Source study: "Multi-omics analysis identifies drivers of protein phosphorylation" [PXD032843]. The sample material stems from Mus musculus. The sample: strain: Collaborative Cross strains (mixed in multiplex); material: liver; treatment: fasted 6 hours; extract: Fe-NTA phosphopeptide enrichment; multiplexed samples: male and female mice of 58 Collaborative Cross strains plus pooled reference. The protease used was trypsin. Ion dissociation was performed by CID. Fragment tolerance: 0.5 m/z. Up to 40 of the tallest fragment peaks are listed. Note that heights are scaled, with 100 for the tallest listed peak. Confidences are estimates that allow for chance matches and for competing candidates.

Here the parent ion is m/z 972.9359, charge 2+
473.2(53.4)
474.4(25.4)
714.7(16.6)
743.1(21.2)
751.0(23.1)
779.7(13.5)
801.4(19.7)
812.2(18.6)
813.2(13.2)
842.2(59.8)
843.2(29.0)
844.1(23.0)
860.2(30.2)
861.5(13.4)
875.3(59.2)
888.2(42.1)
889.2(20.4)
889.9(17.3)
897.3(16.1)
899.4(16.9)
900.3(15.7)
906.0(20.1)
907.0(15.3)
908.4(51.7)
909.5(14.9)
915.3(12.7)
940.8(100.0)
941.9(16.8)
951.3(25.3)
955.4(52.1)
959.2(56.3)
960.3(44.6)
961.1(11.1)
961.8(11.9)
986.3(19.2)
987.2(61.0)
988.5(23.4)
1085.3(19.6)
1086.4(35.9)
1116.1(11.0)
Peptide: (+42.01)-SEGESQTVVSSGS(+79.97)DPK(+229.16) [probable] or (+42.01)-SEGESQTVVSS(+79.97)GSDPK(+229.16) [unlikely]
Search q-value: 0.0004
Taxon: Mus musculus
Annotation (first sequence): y2 (473.2); b7-18 (743.1); y12^2 (751.0); y6-98 (801.4); y5 (812.2); b8-18 (842.2); b8 (860.2); y7-98 (888.2); y7-98 iso1 (889.2); y6 or y15-18^2 (899.4); y15^2 (908.4); b9 (959.2); y7 (986.3); y8 (1085.3); y9-98 (1086.4)